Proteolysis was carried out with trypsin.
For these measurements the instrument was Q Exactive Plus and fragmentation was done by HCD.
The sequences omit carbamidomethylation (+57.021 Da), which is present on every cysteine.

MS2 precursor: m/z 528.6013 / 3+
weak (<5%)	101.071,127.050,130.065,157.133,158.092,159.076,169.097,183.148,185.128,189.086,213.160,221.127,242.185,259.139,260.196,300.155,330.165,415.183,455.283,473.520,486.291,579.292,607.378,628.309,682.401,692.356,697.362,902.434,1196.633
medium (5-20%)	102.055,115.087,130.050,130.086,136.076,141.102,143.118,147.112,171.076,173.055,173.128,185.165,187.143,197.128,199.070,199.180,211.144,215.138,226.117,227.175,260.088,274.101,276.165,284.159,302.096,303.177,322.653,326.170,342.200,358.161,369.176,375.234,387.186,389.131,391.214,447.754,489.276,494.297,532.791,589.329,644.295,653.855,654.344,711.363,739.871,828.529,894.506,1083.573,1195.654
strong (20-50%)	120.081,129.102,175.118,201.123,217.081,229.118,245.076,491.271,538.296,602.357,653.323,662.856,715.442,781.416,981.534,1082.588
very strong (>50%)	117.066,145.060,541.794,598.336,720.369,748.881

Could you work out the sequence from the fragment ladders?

Converting the precursor at m/z 528.6013 (3+) to neutral mass gives 1582.782 Da.

From a start of water plus a proton (19.018), the y ions read from the C-terminal end:
y1 175.118: +156.100 = R
y2 276.165: +101.047 = T
y3 375.234: +99.069 = V
y4 538.296: +163.062 = Y
y5 653.323: +115.027 = D
y6 781.416: +128.093 = K
y7 894.506: +113.090 = L/I
y8 981.534: +87.028 = S
y9 1082.588: +101.054 = T
y10 1195.654: +113.066 = L/I
From the final y ion to the full peptide (MH+): 388.14 = an open gap

In the b series, reading runs from the N-terminus and begins at a proton (1.007):
b2 145.060: +144.053 = perhaps G + S (order unknown)
b3 260.088: +115.028 = maybe D
b4 389.131: +129.043 = E

So far the sequence reads {144.053}{115.028}ELTSLKDYVTR, with masses in place of the unread parts. Each L may be isoleucine.

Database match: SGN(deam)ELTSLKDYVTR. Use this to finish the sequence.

144.053 = SG (calculated 144.053)
115.028 = N(deam) (calculated 115.027)
The whole peptide comes to 1582.784 Da, against 1582.782 measured.

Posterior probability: 0.99
Marked peaks:
immonium E 102.055
a(2) 117.066
b(2)-H2O 127.050
immonium Y 136.076
b(2) 145.060
y(1)-NH3 158.092
int(TS-H2O) 171.076
int(GN(deam)) 173.055
int(SL-CO) 173.128
y(1) 175.118
int(LT-CO) 187.143
int(TS) 189.086
int(LT-H2O) 197.128
int(SL) 201.123
int(LT) 215.138
int(N(deam)E-CO) 217.081
int(LK) 242.185
int(N(deam)E) 245.076
y(2)-NH3 259.139
b(3) 260.088
y(2) 276.165
int(GN(deam)E) 302.096
int(N(deam)EL) 358.161
y(3) 375.234
b(4) 389.131
y(6)++ 391.214
int(GN(deam)EL) 415.183
y(7)++ 447.754
y(8)++ 491.271
y(9)-H2O++ 532.791
y(4) 538.296
y(9)++ 541.794
y(10)-H2O++ 589.329
y(10)++ 598.336
y(5) 653.323
y(11)-H2O++ 653.855
y(11)-NH3++ 654.344
y(11)++ 662.856
y(12)-H2O++ 711.363
y(12)++ 720.369
y(13)-H2O++ 739.871
y(13)++ 748.881
y(6) 781.416
y(7) 894.506
y(8) 981.534
y(9) 1082.588
y(10) 1195.654